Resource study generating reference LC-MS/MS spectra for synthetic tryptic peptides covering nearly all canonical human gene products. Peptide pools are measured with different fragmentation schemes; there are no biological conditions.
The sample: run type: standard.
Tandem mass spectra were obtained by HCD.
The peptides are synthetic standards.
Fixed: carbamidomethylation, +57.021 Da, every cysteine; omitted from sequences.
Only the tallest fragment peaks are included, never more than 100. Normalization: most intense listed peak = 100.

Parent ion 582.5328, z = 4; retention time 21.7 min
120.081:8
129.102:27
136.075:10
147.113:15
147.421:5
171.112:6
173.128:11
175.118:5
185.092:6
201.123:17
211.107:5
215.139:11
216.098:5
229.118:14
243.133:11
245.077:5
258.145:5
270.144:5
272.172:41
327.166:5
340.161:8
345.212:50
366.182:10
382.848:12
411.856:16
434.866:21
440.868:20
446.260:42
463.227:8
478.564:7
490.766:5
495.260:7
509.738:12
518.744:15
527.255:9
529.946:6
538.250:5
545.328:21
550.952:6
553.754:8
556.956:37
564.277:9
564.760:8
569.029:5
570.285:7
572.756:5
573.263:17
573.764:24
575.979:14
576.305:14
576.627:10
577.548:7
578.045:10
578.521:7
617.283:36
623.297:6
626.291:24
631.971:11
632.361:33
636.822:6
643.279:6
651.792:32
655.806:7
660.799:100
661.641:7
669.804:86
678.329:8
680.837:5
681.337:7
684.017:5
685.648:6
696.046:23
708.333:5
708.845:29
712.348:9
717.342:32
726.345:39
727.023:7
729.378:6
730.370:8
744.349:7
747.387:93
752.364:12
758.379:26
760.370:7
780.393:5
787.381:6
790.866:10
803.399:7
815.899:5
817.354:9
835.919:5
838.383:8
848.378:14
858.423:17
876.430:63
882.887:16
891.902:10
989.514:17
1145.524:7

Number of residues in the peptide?
Number of residues: 21.

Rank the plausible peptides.
NKENHSQPTQSSLEDSVTPTK 99%

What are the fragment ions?
129.102 = y1-H2O, 147.113 = y1, 173.128 = int(SL-CO), 201.123 = int(SL), 215.139 = int(LE-CO), 216.098 = int(SQ), 243.133 = int(LE), 245.077 = int(ED), 258.145 = int(KE), 327.166 = int(QPT), 345.212 = y3, 446.260 = y4, 495.260 = y9++, 509.738 = b9-H2O++, 518.744 = b9++, 545.328 = y5, 573.764 = b10-H2O++, 617.283 = b11-H2O++, 626.291 = b11++, 632.361 = y6, 660.799 = b12-H2O++, 661.641 = b18+++, 669.804 = b12++, 717.342 = b13-H2O++, 726.345 = b13++, 729.378 = y7-H2O, 747.387 = y7, 790.866 = b14++, 838.383 = b7, 848.378 = b15++, 858.423 = y8-H2O, 876.430 = y8, 882.887 = b16-H2O++, 891.902 = b16++, 989.514 = y9